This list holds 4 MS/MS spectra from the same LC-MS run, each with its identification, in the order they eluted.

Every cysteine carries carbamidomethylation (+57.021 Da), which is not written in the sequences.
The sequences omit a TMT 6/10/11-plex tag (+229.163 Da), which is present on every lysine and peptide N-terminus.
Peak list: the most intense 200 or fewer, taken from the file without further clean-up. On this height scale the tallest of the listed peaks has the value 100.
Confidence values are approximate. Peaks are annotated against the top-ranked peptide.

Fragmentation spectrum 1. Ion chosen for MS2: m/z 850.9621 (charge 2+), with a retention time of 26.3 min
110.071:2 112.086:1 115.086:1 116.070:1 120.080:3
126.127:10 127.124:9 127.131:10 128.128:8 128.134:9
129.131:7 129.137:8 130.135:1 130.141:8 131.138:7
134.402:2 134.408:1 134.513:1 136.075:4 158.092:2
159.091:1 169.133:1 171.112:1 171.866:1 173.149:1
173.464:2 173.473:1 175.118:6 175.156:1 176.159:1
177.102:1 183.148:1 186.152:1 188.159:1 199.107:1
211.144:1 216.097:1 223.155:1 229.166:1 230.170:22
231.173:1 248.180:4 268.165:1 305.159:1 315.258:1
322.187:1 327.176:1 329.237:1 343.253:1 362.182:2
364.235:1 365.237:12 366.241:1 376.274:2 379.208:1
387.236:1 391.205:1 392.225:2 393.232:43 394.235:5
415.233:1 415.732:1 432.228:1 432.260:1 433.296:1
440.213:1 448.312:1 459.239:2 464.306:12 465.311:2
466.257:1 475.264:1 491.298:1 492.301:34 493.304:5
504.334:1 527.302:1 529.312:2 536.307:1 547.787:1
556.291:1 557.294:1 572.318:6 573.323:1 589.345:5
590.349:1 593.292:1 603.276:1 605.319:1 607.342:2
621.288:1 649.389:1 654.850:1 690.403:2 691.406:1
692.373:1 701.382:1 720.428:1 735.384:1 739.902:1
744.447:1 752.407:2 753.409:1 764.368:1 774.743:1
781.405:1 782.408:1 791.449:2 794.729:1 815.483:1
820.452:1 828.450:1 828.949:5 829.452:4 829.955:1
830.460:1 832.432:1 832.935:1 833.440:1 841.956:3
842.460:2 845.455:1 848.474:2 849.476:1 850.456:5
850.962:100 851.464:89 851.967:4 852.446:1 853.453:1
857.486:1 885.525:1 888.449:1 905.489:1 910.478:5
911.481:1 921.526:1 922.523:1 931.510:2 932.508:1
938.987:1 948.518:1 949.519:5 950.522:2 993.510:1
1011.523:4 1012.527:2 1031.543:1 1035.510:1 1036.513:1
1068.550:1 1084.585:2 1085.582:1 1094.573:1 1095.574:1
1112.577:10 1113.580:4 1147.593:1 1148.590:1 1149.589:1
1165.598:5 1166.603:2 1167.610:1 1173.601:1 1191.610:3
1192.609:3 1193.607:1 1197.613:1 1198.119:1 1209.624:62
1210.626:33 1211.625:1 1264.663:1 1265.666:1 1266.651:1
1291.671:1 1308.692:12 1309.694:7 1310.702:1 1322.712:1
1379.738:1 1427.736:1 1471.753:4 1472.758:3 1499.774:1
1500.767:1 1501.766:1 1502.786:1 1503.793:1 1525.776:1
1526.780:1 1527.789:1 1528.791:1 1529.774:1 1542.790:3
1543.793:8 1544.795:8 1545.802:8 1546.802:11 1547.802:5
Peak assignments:
mz,ion
112.086,immonium R-NH3
120.080,immonium F
126.127,reporter
127.124,reporter
127.131,reporter
128.128,reporter
128.134,reporter
129.131,reporter
129.137,reporter
130.135,reporter
130.141,reporter
131.138,reporter
136.075,immonium Y
158.092,y1-NH3+
171.112,internal LG
175.118,y1+
183.148,internal PL-CO
199.107,internal PT
211.144,internal PL
230.170,intact tag
231.173,intact tag iso1
268.165,internal PLG
305.159,y2-NH3+
322.187,y2+
362.182,y3-NH3+
365.237,a1+
366.241,a1+ iso1
379.208,y3+
393.232,b1+
394.235,b1+ iso1
415.233,internal PLGF
464.306,a2+
465.311,a2+ iso1
475.264,y4-NH3+
492.301,b2+
493.304,b2+ iso1
547.787,y10-H2O++
572.318,y5-NH3+
573.323,y5-NH3+ iso1
605.319,y11++
621.288,internal PTTGTY
654.850,y12++
690.403,b4+
691.406,b4+ iso1
735.384,y6-NH3+
752.407,y6+
753.409,y6+ iso1
791.449,b5+
841.956,p-H2O++
842.460,p-H2O++ iso1
848.474,b6+
849.476,b6+ iso1
850.962,p++
851.464,p++ iso1
851.967,p++ iso2
853.453,y7+
910.478,y8+
911.481,y8+ iso1
921.526,a7+
922.523,a7+ iso1
931.510,b7-H2O+
932.508,b7-H2O+ iso1
949.519,b7+
950.522,b7+ iso1
993.510,y9-H2O+
1011.523,y9+
1012.527,y9+ iso1
1084.585,a8+
1085.582,a8+ iso1
1094.573,b8-H2O+
1095.574,b8-H2O+ iso1
1112.577,b8+
1113.580,b8+ iso1
1191.610,b9-H2O+
1192.609,b9-H2O+ iso1
1193.607,b9-H2O+ iso2
1209.624,b9+
1210.626,b9+ iso1
1211.625,b9+ iso2
1291.671,y12-NH3+
1308.692,y12+
1309.694,y12+ iso1
1310.702,y12+ iso2
1322.712,b10+
1379.738,b11+
Candidate sequences:
1) YVPTTGTYPLGFR (0.99)
Elemental formula: C78[13C]4H122N17[15N]O21; Precursor error: -2.4 ppm; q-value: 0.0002; Protein's organism: Chaetomium thermophilum

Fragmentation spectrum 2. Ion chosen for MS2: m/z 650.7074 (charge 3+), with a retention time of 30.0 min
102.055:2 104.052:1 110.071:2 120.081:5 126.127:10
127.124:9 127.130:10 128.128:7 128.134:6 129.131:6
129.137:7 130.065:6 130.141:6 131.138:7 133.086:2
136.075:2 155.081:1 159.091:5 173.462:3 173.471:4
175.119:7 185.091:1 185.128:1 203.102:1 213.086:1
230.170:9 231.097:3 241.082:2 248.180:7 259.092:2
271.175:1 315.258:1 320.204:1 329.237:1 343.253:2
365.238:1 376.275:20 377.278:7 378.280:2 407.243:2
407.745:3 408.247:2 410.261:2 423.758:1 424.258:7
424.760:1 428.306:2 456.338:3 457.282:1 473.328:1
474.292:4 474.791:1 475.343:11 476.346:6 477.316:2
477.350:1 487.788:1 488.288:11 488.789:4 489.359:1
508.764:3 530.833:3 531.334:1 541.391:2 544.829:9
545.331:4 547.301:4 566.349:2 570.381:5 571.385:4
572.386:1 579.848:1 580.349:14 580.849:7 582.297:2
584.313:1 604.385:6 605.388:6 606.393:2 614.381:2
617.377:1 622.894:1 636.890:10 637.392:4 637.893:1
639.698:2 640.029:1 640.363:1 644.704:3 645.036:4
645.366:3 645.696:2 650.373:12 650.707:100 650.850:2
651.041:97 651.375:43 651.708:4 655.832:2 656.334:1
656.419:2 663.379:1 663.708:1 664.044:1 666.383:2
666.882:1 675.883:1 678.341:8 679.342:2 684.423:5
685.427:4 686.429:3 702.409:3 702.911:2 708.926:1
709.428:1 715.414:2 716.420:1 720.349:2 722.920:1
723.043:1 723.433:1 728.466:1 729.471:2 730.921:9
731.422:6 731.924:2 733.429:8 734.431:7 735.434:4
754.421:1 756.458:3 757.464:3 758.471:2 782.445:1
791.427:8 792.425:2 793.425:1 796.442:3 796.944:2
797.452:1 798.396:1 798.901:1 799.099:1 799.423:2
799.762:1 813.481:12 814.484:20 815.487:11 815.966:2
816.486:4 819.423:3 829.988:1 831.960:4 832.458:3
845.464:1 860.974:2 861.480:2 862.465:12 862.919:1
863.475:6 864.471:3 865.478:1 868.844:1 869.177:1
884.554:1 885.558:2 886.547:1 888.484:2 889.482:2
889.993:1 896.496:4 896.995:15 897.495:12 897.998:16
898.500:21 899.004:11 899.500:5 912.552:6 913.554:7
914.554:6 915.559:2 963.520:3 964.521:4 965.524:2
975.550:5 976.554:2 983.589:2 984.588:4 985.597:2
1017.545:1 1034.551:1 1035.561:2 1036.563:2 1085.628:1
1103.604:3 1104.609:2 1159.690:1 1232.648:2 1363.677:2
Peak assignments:
mz,ion
102.055,immonium E
104.052,immonium M
126.127,reporter
127.124,reporter
127.130,reporter
128.128,reporter
128.134,reporter
129.131,reporter
129.137,reporter
130.141,reporter
131.138,reporter
175.119,y1+
230.170,intact tag
271.175,y2-NH3+
424.258,b3++
424.760,b3++ iso1
488.288,b4++
488.789,b4++ iso1
544.829,b5++
545.331,b5++ iso1
547.301,y5+
580.349,b6++
580.849,b6++ iso1
636.890,b7++
637.392,b7++ iso1
637.893,b7++ iso2
644.704,p-H2O+++
645.036,p-NH3+++
645.366,p-NH3+++ iso1
645.696,p-NH3+++ iso2
650.707,p+++
651.041,p+++ iso1
651.375,p+++ iso2
651.708,p+++ iso3
678.341,y6+
679.342,y6+ iso1
702.409,b8++
702.911,b8++ iso1
730.921,b9++
731.422,b9++ iso1
731.924,b9++ iso2
791.427,y7+
792.425,y7+ iso1
793.425,y7+ iso2
796.442,b10++
796.944,b10++ iso1
797.452,b10++ iso2
831.960,b11++
832.458,b11++ iso1
862.465,y8+
863.475,y8+ iso1
975.550,y9+
976.554,y9+ iso1
1103.604,y10+
1104.609,y10+ iso1
1159.690,b6+
1232.648,y11+
1363.677,y12+
Candidate sequences:
1) KMEQLAIMGMALR (0.99)
Elemental formula: C79[13C]8H154N20[15N]2O21S3; Precursor error: -1.4 ppm; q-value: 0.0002; Protein's organism: Chaetomium thermophilum

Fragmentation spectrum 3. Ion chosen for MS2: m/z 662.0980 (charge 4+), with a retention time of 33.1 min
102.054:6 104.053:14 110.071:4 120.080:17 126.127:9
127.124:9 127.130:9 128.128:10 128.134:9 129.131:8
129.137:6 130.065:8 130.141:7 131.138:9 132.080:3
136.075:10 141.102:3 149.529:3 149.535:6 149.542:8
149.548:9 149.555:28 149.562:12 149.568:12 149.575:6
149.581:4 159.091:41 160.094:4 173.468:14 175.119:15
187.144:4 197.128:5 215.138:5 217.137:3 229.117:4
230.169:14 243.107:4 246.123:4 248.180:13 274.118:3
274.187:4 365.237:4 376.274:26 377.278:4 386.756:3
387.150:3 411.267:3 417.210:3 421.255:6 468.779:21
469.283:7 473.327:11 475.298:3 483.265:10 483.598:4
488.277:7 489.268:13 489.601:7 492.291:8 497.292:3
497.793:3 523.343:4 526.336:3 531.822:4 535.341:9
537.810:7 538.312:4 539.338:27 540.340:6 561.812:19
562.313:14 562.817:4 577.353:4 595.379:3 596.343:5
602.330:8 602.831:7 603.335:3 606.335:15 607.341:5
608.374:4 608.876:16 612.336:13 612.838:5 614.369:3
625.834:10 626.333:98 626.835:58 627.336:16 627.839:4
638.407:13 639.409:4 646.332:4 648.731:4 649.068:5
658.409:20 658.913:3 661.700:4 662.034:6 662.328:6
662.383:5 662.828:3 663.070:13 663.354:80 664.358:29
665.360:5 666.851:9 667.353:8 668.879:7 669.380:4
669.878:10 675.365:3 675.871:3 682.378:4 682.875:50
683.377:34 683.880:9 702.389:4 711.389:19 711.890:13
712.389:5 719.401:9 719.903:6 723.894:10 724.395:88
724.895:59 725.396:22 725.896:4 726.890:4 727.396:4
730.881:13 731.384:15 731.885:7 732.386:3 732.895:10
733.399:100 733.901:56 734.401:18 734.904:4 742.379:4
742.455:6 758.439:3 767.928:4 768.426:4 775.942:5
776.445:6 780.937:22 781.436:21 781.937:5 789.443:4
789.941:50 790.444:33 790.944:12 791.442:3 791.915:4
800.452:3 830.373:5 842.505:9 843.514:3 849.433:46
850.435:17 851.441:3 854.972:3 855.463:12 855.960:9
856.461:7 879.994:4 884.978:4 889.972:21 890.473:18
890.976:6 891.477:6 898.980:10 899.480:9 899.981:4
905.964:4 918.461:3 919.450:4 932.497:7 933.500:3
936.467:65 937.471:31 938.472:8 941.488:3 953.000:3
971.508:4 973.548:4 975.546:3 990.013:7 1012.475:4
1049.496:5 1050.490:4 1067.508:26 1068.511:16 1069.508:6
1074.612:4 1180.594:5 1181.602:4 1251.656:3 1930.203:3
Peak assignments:
mz,ion
102.054,immonium E
104.053,immonium M
120.080,immonium F
126.127,reporter
127.124,reporter
127.130,reporter
128.128,reporter
128.134,reporter
129.131,reporter
129.137,reporter
130.141,reporter
131.138,reporter
159.091,immonium W
160.094,immonium W iso1
175.119,y1+
187.144,internal IT-CO
197.128,internal IT-H2O
215.138,internal IT
230.169,intact tag
243.107,internal GNA
246.123,internal SW-CO
274.118,internal SW
274.187,y2+
411.267,b3++
421.255,y3+
468.779,b4++
469.283,b4++ iso1
492.291,y4+
497.292,b5++
497.793,b5++ iso1
561.812,b6++
562.313,b6++ iso1
562.817,b6++ iso2
606.335,y5+
607.341,y5+ iso1
626.333,b7++
626.835,b7++ iso1
627.336,b7++ iso2
627.839,b7++ iso3
646.332,y6-NH3+
682.875,b8++
683.377,b8++ iso1
683.880,b8++ iso2
724.395,b9-H2O++
724.895,b9-H2O++ iso1
725.396,b9-H2O++ iso2
725.896,b9-H2O++ iso3
733.399,b9++
733.901,b9++ iso1
734.401,b9++ iso2
734.904,b9++ iso3
780.937,b10-H2O++
781.436,b10-H2O++ iso1
781.937,b10-H2O++ iso2
789.941,b10++
790.444,b10++ iso1
790.944,b10++ iso2
791.442,b10++ iso3
849.433,y7+
850.435,y7+ iso1
851.441,y7+ iso2
855.463,b11++
855.960,b11++ iso1
856.461,b11++ iso2
889.972,b12-H2O++
890.473,b12-H2O++ iso1
890.976,b12-H2O++ iso2
891.477,b12-H2O++ iso3
898.980,b12++
899.480,b12++ iso1
899.981,b12++ iso2
918.461,y8-H2O+
936.467,y8+
937.471,y8+ iso1
938.472,y8+ iso2
1049.496,y9-H2O+
1050.490,y9-H2O+ iso1
1067.508,y9+
1068.511,y9+ iso1
1069.508,y9+ iso2
1180.594,y10+
1181.602,y10+ iso1
1251.656,b7+
Candidate sequences:
1) SFKDGEEITLMSWGNAFVR (0.99)
Elemental formula: C114[13C]8H187N27[15N]2O34S; Precursor error: -3.6 ppm; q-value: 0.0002; Protein's organism: Chaetomium thermophilum

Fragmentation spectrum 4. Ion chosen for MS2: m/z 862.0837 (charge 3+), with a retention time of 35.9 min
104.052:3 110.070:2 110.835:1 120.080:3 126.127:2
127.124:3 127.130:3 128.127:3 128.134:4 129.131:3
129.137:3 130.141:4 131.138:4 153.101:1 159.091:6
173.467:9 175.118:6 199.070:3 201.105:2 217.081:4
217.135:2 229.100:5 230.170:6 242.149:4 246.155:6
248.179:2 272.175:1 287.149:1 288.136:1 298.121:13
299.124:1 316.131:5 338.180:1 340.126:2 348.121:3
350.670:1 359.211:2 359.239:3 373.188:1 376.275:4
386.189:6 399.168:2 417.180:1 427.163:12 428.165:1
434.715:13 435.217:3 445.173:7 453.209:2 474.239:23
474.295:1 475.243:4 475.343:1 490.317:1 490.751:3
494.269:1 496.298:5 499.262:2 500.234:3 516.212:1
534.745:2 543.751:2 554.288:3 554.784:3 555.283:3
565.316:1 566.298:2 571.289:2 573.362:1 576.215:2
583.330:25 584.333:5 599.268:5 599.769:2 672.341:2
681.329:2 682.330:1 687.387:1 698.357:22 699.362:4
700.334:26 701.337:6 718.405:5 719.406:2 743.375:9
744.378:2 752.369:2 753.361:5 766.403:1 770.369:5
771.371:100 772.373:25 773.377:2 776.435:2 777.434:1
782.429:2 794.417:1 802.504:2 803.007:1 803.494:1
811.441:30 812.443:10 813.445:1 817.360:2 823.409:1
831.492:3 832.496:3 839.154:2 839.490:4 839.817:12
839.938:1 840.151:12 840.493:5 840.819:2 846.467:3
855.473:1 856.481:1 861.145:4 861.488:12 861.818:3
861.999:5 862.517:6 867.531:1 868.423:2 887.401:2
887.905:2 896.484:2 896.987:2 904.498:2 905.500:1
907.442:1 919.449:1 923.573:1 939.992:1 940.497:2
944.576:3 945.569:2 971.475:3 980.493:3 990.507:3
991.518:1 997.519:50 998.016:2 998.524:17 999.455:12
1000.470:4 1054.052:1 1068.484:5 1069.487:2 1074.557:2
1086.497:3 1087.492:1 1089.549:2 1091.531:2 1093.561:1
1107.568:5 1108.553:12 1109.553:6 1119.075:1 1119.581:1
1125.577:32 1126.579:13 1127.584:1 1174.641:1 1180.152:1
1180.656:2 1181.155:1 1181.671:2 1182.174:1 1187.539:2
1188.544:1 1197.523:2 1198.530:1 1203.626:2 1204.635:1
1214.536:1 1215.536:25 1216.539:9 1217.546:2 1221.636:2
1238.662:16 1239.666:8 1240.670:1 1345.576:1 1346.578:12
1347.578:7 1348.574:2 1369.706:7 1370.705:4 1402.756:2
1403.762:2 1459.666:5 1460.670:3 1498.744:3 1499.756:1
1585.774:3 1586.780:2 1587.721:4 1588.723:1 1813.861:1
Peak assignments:
mz,ion
104.052,immonium M
110.070,immonium H
126.127,reporter
127.124,reporter
127.130,reporter
128.127,reporter
128.134,reporter
129.131,reporter
129.137,reporter
130.141,reporter
131.138,reporter
159.091,immonium W
175.118,y1+
199.070,internal SE-H2O
201.105,internal PM-CO
217.081,internal SE
229.100,internal PM
230.170,intact tag
242.149,internal LQ
246.155,y2+
298.121,internal PMS-H2O
299.124,internal PMS-H2O iso1
316.131,internal PMS
338.180,internal SHI
340.126,internal DSH
348.121,internal MSE
359.211,b1+
359.239,y3+
373.188,internal MLQ
445.173,internal PMSE
453.209,internal LDSH
474.239,b2+
475.243,b2+ iso1
490.751,y8-NH3++
496.298,y4+
499.262,y8++
554.288,y9-H2O++
565.316,y5-H2O+
566.298,y5-NH3+
571.289,b3+
576.215,internal PMSEM
583.330,y5+
584.333,y5+ iso1
672.341,a4+
681.329,y6-NH3+
682.330,y6-NH3+ iso1
698.357,y6+
699.362,y6+ iso1
700.334,b4+
701.337,b4+ iso1
743.375,a5+
744.378,a5+ iso1
753.361,b5-H2O+
771.371,b5+
772.373,b5+ iso1
773.377,b5+ iso2
794.417,y7-NH3+
811.441,y7+
812.443,y7+ iso1
813.445,y7+ iso2
868.423,b6+
907.442,y15++
971.475,a7+
980.493,y8-NH3+
997.519,y8+
998.524,y8+ iso1
999.455,b7+
1068.484,b8-H2O+
1069.487,b8-H2O+ iso1
1086.497,b8+
1087.492,b8+ iso1
1107.568,y9-H2O+
1108.553,y9-NH3+
1109.553,y9-NH3+ iso1
1125.577,y9+
1126.579,y9+ iso1
1127.584,y9+ iso2
1187.539,a9+
1188.544,a9+ iso1
1197.523,b9-H2O+
1198.530,b9-H2O+ iso1
1215.536,b9+
1216.539,b9+ iso1
1217.546,b9+ iso2
1221.636,y10-NH3+
1238.662,y10+
1239.666,y10+ iso1
1240.670,y10+ iso2
1346.578,b10+
1347.578,b10+ iso1
1348.574,b10+ iso2
1369.706,y11+
1370.705,y11+ iso1
1459.666,b11+
1460.670,b11+ iso1
1498.744,y12+
1499.756,y12+ iso1
1585.774,y13+
1586.780,y13+ iso1
1587.721,b12+
1588.723,b12+ iso1
1813.861,y15+
Candidate sequences:
1) EDPEAPMSEMLQWLDSHIAR (0.99)
Elemental formula: C109[13C]4H175N28[15N]O36S2; Precursor error: -0.3 ppm; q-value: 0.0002; Protein's organism: Chaetomium thermophilum

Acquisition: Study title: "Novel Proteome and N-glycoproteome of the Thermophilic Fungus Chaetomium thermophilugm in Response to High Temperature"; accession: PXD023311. The sample derives from Thermochaetoides thermophila. Sample conditions: strain: CGMCC 3.17990; material: mycelium; medium: CCM medium; time: 3 days growth; temperature: 30, 50 and 55 °C mixed in one TMT set; fraction: 15. Cleaved with trypsin. Instrument used: Q Exactive Plus. Fragmentation used: HCD.